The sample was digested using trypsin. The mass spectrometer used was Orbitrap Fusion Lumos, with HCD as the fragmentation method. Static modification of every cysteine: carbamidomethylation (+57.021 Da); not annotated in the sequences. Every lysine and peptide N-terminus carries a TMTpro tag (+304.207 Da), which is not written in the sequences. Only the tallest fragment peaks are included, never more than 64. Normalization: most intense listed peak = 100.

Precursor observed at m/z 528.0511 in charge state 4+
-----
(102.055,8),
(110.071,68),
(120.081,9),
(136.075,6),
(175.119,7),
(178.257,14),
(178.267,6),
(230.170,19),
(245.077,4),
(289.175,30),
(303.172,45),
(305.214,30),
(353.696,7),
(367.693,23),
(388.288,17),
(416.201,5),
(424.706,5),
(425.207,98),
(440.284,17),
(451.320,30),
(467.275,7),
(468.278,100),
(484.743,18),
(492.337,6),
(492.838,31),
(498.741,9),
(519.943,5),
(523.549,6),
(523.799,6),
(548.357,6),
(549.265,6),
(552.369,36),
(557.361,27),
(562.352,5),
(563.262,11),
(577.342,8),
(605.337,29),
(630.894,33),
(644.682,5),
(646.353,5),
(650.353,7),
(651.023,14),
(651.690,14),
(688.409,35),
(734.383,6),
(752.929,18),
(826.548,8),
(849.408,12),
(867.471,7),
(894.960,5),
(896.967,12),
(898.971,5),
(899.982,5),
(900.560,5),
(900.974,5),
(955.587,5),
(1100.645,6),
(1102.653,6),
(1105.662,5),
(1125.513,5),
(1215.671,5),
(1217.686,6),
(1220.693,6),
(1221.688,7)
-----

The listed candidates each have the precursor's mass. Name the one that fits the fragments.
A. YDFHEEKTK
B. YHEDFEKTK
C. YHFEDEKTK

YHEDFEKTK, candidate B.

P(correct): 0.99
Fragment matches: {"E immonium": 102.055, "H immonium": 110.071, "F immonium": 120.081, "Y immonium": 136.075, "int. ED": 245.077, "b2++": 303.172, "whole tag": 305.214, "b3++": 367.693, "b4-H2O++": 416.201, "b4++": 425.207, "a1": 440.284, "y1": 451.320, "b1": 468.278, "y3++": 492.838, "b5++": 498.741, "b7+++": 519.943, "prec-H2O++++": 523.549, "prec-NH3++++": 523.799, "y4-H2O++": 548.357, "y2": 552.369, "y4++": 557.361, "int. EK": 562.352, "b6++": 563.262, "a2": 577.342, "b2": 605.337, "y5++": 630.894, "y6++": 688.409, "b3": 734.383, "y7++": 752.929, "b4": 849.408, "b6": 1125.513}